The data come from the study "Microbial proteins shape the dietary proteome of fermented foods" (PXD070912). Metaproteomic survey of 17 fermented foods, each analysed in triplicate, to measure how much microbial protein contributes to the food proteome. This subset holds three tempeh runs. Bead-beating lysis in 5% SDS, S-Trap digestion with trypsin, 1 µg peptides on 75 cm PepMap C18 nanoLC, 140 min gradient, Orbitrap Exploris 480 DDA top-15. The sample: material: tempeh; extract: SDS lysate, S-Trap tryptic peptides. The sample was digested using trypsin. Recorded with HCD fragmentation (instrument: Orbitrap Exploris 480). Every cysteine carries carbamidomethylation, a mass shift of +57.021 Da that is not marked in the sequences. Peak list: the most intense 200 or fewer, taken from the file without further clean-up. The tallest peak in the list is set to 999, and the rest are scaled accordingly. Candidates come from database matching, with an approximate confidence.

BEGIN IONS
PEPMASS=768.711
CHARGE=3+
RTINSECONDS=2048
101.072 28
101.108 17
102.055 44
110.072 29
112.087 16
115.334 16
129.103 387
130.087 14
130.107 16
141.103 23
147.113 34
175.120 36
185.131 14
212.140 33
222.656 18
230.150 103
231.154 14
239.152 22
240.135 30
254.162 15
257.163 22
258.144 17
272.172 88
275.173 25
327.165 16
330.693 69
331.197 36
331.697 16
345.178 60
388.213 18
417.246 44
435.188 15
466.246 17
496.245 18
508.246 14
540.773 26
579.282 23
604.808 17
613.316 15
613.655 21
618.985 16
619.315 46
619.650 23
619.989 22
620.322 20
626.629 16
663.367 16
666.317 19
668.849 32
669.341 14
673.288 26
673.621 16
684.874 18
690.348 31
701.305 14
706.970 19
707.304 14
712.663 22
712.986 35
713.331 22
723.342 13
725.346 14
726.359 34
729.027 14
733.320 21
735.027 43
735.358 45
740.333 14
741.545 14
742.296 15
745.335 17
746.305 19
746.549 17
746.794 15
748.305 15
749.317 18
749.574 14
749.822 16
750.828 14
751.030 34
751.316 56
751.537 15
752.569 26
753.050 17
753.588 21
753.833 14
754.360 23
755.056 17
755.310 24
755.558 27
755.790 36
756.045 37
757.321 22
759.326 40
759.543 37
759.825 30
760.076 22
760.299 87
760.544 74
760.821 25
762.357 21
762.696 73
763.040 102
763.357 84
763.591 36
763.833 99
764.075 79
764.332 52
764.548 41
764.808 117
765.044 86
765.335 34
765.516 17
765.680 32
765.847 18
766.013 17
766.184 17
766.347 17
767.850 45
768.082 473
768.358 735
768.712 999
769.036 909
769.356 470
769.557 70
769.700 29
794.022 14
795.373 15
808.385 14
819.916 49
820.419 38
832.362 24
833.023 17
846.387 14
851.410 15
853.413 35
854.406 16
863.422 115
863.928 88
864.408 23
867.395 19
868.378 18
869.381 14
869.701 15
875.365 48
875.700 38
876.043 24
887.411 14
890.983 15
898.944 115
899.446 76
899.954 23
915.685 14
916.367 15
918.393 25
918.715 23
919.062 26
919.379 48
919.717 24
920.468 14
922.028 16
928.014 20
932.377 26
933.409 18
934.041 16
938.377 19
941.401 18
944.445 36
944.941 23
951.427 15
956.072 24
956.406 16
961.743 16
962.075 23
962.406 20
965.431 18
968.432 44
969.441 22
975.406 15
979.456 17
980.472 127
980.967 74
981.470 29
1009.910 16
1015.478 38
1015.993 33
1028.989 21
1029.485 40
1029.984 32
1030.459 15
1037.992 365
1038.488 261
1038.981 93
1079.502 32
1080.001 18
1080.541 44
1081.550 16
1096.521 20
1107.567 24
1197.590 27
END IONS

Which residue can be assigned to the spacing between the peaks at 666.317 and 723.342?
A difference of 57.025 is observed; it matches glycine (G), residue mass 57.021.

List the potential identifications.
TKDYASGGAQKTKDYASDAAQK
Match probability: 0.99

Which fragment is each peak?
147.113 y_1; 275.173 y_2; 417.246 y_4; 619.315 y_6; 690.348 y_7; 853.413 y_8; 968.432 y_9; 1096.521 y_10; 1197.590 y_11; 819.916 y_16²⁺; 863.422 y_17²⁺; 898.944 y_18²⁺; 980.472 y_19²⁺; 1037.992 y_20²⁺; 735.027 y_21³⁺; 230.150 b_2; 345.178 b_3; 508.246 b_4; 579.282 b_5; 666.317 b_6; 723.342 b_7; 979.456 b_10; 1107.567 b_11; 604.808 b_12²⁺; 668.849 b_13²⁺; 726.359 b_14²⁺; 944.445 b_18²⁺; 1015.478 b_20²⁺; 1079.502 b_21²⁺; 129.103 y_1-H2O; 130.087 y_1-NH3; 257.163 y_2-H2O; 258.144 y_2-NH3; 951.427 y_9-NH3; 754.360 y_14-NH3²⁺; 1028.989 y_20-H2O²⁺; 1029.485 y_20-NH3²⁺; 212.140 b_2-H2O; 327.165 b_3-H2O; 762.357 b_8-H2O; 762.696 prec-H2O³⁺; 763.040 prec-NH3³⁺; 768.712 prec³⁺; 101.072 immonium Q; 101.108 immonium K; 130.107 y_1-H2O M+1; 231.154 b_2 M+1; 620.322 y_6 M+1; 735.358 y_21³⁺ M+1; 820.419 y_16²⁺ M+1; 863.928 y_17²⁺ M+1; 899.446 y_18²⁺ M+1; 899.954 y_18²⁺ M+2; 944.941 b_18²⁺ M+1; 969.441 y_9 M+1; 980.967 y_19²⁺ M+1; 981.470 y_19²⁺ M+2; 1029.984 y_20-NH3²⁺ M+1; 1038.488 y_20²⁺ M+1; 1038.981 y_20²⁺ M+2; 1080.001 b_21²⁺ M+1